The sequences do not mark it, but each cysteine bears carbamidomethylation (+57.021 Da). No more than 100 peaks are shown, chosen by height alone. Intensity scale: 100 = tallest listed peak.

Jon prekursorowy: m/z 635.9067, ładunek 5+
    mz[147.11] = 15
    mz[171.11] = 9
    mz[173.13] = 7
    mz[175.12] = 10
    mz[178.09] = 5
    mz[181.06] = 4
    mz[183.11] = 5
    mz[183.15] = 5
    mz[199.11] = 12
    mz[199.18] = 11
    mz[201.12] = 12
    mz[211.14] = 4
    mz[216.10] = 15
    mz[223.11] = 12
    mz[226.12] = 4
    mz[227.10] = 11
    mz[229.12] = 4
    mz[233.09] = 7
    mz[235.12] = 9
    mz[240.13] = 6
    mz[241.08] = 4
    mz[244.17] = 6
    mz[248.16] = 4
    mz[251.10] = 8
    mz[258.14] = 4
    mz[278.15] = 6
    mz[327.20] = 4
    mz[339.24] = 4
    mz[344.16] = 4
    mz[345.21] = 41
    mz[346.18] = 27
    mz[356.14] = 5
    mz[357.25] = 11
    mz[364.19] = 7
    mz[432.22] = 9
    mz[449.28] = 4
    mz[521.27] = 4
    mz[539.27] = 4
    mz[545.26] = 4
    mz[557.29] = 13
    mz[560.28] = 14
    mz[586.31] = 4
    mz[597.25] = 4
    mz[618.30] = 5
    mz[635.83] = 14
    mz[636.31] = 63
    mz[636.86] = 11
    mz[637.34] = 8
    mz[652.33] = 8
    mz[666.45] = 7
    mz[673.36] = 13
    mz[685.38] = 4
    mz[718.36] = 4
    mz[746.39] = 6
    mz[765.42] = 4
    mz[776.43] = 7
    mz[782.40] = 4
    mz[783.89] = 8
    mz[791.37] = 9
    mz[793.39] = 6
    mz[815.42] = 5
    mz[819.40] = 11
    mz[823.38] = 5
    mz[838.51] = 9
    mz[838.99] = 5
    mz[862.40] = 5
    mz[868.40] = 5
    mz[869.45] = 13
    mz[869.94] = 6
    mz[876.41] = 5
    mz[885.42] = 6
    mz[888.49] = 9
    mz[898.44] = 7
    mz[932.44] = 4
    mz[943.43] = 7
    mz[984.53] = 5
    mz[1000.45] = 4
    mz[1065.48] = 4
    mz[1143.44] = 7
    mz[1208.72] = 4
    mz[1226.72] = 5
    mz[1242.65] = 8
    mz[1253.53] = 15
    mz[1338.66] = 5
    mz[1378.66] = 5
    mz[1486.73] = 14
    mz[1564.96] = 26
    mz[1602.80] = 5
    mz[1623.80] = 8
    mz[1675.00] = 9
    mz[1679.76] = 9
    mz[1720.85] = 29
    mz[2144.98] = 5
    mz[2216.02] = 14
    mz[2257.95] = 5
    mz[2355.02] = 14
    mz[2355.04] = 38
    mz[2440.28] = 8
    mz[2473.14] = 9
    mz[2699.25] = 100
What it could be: {"YSLIPEEEEEEKEEAKEEGIEKPDPTK": 0.90}
Elemental formula: C137H215N31O55 | Calculated monoisotopic mass: 3174.4980 Da | Error: -0.3 ppm | Share of listed intensity explained: 27% | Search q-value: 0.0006 | Order taken from the database: Y1-S2, P5-E6, E7-E18, G19-E21, P23-D24
Fragment matches: 147.11 (y1); 248.16 (y2); 345.21 (y3); 557.29 (y5); 685.38 (y6); 984.53 (y9); 2473.14 (y21); 2699.25 (y23); 251.10 (b2); 364.19 (b3); 327.20 (y3-H2O); 233.09 (b2-H2O); 346.18 (b3-H2O); 943.43 (b8-H2O); 223.11 (a2); 356.14 (int. PEE)

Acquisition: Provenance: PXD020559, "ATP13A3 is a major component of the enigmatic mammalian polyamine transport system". This sample is of Cricetulus griseus origin. Sample details: strain: CHO cells; material: cells; extract: membrane fraction. Digested with trypsin. MS instrument: Q Exactive HF. These are deconvoluted peaks, so an ion of higher charge, the precursor included, can appear at its 1+ m/z.